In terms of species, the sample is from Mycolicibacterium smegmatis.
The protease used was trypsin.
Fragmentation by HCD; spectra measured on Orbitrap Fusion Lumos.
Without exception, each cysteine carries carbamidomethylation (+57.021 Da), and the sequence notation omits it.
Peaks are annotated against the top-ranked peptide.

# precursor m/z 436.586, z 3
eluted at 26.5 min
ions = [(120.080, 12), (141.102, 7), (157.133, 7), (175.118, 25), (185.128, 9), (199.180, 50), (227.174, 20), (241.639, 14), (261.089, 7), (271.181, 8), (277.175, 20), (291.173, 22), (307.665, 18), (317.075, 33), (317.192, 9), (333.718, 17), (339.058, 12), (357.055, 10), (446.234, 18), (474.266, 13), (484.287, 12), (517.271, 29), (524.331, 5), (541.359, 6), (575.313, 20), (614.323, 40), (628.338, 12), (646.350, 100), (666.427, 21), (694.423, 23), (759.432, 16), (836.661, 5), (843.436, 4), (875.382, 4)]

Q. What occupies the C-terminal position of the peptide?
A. The residue is arginine (R).

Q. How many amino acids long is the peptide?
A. Residues: 12.

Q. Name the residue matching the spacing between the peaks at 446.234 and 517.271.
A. The gap equals 71.037 and corresponds to alanine (A), which has a residue mass of 71.037.

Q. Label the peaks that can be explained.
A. 175.118 y1 +R, 317.192 y3 +AA, 446.234 y4 +E, 517.271 y5 +A, 614.323 y6 +P, 307.665 y6 2+, 484.287 b4, 291.173 b5 2+ +P, 694.423 b6 +L, 666.427 a6

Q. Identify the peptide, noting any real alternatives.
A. LDRVPLPAEAAR, confident

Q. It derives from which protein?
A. Bbc-1 (MSMEI_1315, I7FFZ0), residues 16 to 27.

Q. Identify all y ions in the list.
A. y1, y3, y4, y5 and y6.

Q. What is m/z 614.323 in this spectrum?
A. m/z: 614.323 | Ion: y6 | Description: the last 6 residues (PAEAAR), charge 1+